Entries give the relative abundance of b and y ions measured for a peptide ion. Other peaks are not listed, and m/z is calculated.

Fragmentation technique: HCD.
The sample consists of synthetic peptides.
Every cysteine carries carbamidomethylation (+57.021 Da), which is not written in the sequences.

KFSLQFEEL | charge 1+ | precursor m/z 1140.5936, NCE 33
132.102;16 y1
261.145;17 y2
276.171;48 b2
363.203;41 b3
390.187;9 y3
537.255;11 y4
604.345;100 b5
665.314;19 y5
751.414;84 b6
880.456;92 b7
1009.499;80 b8

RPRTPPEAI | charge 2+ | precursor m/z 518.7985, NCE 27
132.102;18 y1
203.139;25 y2
254.161;23 b2
410.262;14 b3
417.733;87 b7^2
453.251;59 b8^2
511.310;13 b4
526.287;100 y5
783.436;21 y7
880.489;55 y8

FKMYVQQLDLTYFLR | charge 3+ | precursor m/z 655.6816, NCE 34
175.119;24 y1
276.171;18 b2
288.203;11 y2
299.671;2 y4^2
399.204;7 b6^2
407.211;9 b3
435.271;37 y3
463.234;4 b7^2
570.274;12 b4
598.335;73 y4
669.343;22 b5
699.382;94 y5
797.401;13 b6
812.466;56 y6
909.485;10 y14^2
925.460;15 b7
927.493;100 y7
1040.578;31 y8
1153.571;12 b9
1168.636;10 y9

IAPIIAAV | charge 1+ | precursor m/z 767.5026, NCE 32
185.128;12 b2
189.123;7 y2
260.160;2 y3
282.181;50 b3
373.245;7 y4
395.265;100 b4
508.349;25 b5
579.386;23 b6
583.381;26 y6
650.424;7 b7

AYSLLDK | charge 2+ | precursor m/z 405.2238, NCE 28
147.113;9 y1
235.108;18 b2
262.140;27 y2
322.140;3 b3
369.705;3 y6^2
375.224;24 y3
488.308;10 y4
575.340;100 y5
738.403;14 y6

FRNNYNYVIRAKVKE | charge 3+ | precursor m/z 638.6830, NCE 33
148.060;24 y1
276.155;38 y2
304.177;5 b2
375.224;4 y3
405.188;6 b6^2
422.274;2 y7^2
471.808;2 y8^2
486.720;9 b7^2
532.263;13 b4
610.362;2 y10^2
670.847;12 b10^2
691.893;2 y11^2
695.326;11 b5
706.365;5 b11^2
730.457;4 y6
770.413;100 b12^2
805.936;85 y13^2
809.369;27 b6
819.947;78 b13^2
843.541;12 y7
883.994;26 b14^2
942.609;7 y8
972.432;13 b7
1071.501;5 b8
1105.673;4 y9

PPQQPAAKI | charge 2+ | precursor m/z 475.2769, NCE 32
132.102;11 y1
195.113;3 b2
260.197;27 y2
323.171;14 b3
331.234;6 y3
402.271;2 y4
409.730;3 b8^2
426.751;31 y8^2
451.230;62 b4
499.324;20 y5
548.283;4 b5
619.320;43 b6
627.382;3 y6
690.357;100 b7
755.441;4 y7
818.452;18 b8
852.494;19 y8

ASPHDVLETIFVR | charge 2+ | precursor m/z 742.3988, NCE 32
159.076;1 b2
175.119;15 y1
274.187;3 y2
393.188;9 b4
508.215;13 b5
534.340;5 y4
607.283;10 b6
614.838;78 y10^2
635.388;23 y5
663.364;90 y11^2
706.880;6 y12^2
720.367;4 b7
764.430;34 y6
849.410;2 b8
877.514;63 y7
950.458;1 b9
976.583;49 y8
1063.542;2 b10
1091.609;100 y9
1210.610;1 b11
1228.668;31 y10
1325.721;5 y11

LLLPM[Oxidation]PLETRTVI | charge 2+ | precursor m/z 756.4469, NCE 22
227.175;13 b2
340.259;7 b3
584.348;2 b5
586.821;100 y10^2
589.367;2 y5
643.363;22 y11^2
690.900;7 b12^2
928.546;5 y8
1172.634;11 y10

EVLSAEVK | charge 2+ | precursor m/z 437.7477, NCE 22
147.113;7 y1
229.118;15 b2
246.181;11 y2
323.692;44 y6^2
342.202;2 b3
373.226;1 y7^2
375.224;10 y3
429.234;1 b4
446.261;32 y4
533.293;100 y5
646.377;67 y6
745.445;1 y7

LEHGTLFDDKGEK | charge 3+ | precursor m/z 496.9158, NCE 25
147.113;7 y1
231.140;6 y4^2
243.134;20 b2
288.653;32 y5^2
326.177;1 b6^2
333.177;8 y3
346.167;4 y6^2
380.193;12 b3
419.701;14 y7^2
437.214;2 b4
457.224;3 b8^2
461.272;7 y4
476.243;4 y8^2
526.767;2 y9^2
538.262;11 b5
555.277;29 y10^2
576.299;9 y5
607.296;2 b11^2
623.807;100 y11^2
651.346;21 b6
671.817;11 b12^2
688.328;14 y12^2
691.326;28 y6
798.414;3 b7
838.394;15 y7
913.441;11 b8
951.478;2 y8
1028.468;3 b9
1052.526;1 y9
1109.547;3 y10

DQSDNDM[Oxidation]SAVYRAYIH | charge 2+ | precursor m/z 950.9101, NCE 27
156.077;100 y1
244.093;18 b2
269.161;33 y2
331.125;5 b3
432.224;7 y3
446.152;5 b4
503.261;5 y4
613.803;3 y10^2
659.362;11 y5
675.222;6 b6
728.338;21 y12^2
735.302;9 b13^2
785.851;10 y13^2
816.833;4 b14^2
822.257;3 b7
822.426;26 y6
829.367;22 y14^2
873.375;5 b15^2
893.397;18 y15^2
921.494;13 y7
992.531;9 y8
1079.563;13 y9
1226.599;10 y10
1341.626;4 y11
1398.559;2 b12